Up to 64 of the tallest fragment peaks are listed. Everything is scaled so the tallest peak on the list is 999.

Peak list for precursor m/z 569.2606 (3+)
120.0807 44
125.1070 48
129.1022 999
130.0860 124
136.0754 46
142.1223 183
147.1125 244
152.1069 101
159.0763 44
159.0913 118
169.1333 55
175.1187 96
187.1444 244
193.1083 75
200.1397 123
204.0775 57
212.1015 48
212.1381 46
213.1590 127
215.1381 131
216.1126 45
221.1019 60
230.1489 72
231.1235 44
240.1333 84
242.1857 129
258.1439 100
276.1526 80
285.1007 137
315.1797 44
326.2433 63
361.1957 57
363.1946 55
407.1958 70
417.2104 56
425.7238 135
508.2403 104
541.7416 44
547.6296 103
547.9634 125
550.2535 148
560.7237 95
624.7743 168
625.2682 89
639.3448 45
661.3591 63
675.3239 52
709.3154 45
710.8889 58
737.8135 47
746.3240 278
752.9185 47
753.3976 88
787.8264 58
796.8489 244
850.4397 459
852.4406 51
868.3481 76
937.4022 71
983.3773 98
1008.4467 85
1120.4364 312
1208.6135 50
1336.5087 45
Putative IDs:
1. LTGWKHDDNMTMEK: 0.99
Modifications: none
Theoretical neutral mass: 1704.7600 Da
Mass error: -0.0 ppm
Matched intensity: 49%
Cleavages seen: 10 of 13
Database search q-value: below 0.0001
Source protein: Dipeptide ABC transporter (Dipeptide-binding lipoprotein) (BATR1942_04165, A0ABM5LVM4)
Protein positions: 221-234
Protein's organism: Bacillus atrophaeus
Fragment annotation:
- 129.1022: y1-H2O
- 130.0860: y1-NH3
- 147.1125: y1
- 159.0913: imm. W
- 187.1444: a2
- 215.1381: b2
- 258.1439: y2-H2O
- 276.1526: y2
- 407.1958: y3
- 508.2403: y4
- 560.7237: y9^2
- 624.7743: y10^2
- 737.8135: y12-NH3^2
- 746.3240: y12^2
- 787.8264: y13-H2O^2
- 796.8489: y13^2
- 868.3481: y7
- 983.3773: y8
- 1120.4364: y9

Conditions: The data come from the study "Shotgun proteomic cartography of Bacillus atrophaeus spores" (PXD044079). The origin of the sample is Bacillus atrophaeus ATCC 9372. Sample conditions: strain: ATCC 9372; material: spores; extract: SDS-PAGE single band, trypsin digest. Proteins were proteolysed with trypsin. Spectra were acquired on Q Exactive HF.